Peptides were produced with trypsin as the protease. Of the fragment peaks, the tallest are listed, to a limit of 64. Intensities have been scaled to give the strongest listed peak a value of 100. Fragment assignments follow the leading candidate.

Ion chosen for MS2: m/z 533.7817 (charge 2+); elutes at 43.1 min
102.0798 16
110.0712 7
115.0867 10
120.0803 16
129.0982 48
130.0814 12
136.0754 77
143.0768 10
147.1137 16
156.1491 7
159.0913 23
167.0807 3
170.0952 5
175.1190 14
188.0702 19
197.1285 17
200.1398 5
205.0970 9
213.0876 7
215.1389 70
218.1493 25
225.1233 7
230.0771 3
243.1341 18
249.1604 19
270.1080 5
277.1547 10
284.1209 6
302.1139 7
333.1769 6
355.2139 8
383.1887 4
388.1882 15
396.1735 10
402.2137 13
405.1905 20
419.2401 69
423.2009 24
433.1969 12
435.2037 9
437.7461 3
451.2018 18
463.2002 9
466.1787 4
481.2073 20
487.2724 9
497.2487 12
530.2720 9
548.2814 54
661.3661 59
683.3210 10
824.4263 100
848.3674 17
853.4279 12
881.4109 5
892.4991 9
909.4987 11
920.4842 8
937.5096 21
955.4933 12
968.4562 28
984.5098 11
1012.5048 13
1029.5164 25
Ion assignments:
mz,ion
175.1190,y1
419.2401,y3
548.2814,y4
661.3661,y5
824.4263,y6
937.5096,y7
243.1341,b2
402.2137,y3-NH3
530.2720,y4-H2O
920.4842,y7-NH3
225.1233,b2-H2O
388.1882,b3-H2O
215.1389,a2
249.1604,IY-CO internal
277.1547,IY internal
120.0803,imm. F
136.0754,imm. Y
Best match: EIYLEPFR [99%]
Mods: none
Chemical formula: C51H75N11O14
Error: -0.6 ppm
Matched intensity: 50%
Backbone bonds with an ion: 6 of 7
Neutral mass: 1065.549 Da